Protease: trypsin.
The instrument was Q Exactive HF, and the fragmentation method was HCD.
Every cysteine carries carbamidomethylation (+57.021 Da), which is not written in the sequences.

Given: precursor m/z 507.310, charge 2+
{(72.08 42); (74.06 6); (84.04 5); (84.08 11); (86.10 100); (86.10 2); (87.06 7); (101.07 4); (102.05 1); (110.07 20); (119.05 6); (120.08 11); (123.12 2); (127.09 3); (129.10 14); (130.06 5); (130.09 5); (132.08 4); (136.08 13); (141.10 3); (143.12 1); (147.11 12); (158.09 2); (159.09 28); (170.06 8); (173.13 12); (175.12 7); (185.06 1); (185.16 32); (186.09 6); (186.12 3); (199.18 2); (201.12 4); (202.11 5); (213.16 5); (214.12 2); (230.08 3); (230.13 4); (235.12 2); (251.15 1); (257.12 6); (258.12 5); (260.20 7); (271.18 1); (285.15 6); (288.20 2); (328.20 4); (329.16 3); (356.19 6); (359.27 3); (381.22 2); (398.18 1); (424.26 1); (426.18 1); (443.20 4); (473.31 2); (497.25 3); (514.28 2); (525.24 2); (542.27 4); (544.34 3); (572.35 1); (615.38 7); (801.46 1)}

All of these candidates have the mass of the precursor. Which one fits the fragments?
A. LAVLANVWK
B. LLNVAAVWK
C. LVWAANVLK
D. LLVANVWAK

C, sequence LVWAANVLK.

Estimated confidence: confident, 99%
What each peak is:
ion	m/z
imm V	72.08
imm K-NH3	84.08
imm L/I	86.10
imm N	87.06
y1-H2O	129.10
y1-NH3	130.09
y1	147.11
int. AN-CO	158.09
imm W	159.09
a2	185.16
int. AN	186.09
int. NV-CO	186.12
b2	213.16
int. NV	214.12
int. WA-CO	230.13
int. AAN	257.12
int. WA	258.12
y2	260.20
int. ANV	285.15
int. WAA	329.16
int. AANV	356.19
y3	359.27
int. WAAN	443.20
y4	473.31
y5	544.34
y6	615.38
y7	801.46